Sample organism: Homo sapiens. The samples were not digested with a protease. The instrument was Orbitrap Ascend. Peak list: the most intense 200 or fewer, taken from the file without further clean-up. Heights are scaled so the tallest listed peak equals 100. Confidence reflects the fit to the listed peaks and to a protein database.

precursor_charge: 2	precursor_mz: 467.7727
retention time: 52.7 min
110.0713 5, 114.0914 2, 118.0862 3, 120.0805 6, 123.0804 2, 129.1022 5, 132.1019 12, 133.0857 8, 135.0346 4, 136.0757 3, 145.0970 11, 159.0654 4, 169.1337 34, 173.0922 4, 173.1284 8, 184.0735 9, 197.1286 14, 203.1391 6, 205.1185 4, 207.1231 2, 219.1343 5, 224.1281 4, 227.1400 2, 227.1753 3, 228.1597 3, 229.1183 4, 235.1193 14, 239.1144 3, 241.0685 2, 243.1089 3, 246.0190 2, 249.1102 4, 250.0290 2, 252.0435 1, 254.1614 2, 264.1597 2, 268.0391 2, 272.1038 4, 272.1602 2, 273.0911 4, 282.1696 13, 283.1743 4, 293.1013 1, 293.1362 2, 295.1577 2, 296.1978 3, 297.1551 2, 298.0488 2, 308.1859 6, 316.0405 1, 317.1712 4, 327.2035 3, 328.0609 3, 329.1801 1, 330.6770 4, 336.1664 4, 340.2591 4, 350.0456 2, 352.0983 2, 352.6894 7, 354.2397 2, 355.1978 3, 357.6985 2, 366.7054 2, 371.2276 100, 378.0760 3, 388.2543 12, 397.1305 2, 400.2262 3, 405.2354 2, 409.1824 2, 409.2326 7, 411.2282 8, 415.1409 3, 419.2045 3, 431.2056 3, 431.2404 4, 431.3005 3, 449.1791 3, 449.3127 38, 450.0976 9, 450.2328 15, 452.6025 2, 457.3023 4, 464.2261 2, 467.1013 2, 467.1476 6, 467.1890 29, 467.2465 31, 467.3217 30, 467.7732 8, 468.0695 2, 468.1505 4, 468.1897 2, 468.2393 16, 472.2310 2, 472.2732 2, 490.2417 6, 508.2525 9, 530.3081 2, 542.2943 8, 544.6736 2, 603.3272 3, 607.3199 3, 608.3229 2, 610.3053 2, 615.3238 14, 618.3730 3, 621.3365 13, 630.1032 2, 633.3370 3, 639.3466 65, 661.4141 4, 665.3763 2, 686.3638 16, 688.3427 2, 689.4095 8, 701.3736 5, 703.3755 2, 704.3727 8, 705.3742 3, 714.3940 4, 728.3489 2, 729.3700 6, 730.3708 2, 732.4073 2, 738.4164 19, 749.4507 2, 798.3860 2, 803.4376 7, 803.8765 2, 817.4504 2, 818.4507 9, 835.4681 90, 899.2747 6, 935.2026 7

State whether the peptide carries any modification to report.
Nope.

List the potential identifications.
VPVPHTTAL
Reliability: 99%

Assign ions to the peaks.
y1 132.1019, y2 203.1391, y4 405.2354, y5 542.2943, y6 639.3466, y7 738.4164, y8 835.4681, b2 197.1286, b3 296.1978, b5 530.3081, b7 732.4073, b7^2+ 366.7054, b8 803.4376, y1-18 114.0914, y6-18 621.3365, y8-18 817.4504, y8-18^2+ 409.2326, b7-18 714.3940, b7-18^2+ 357.6985, a2 169.1337, p^2+ 467.7732, internal PHT 336.1664, internal PVPH 431.2404, internal PHTTA 508.2525, internal PVPHTT 633.3370, immonium H 110.0713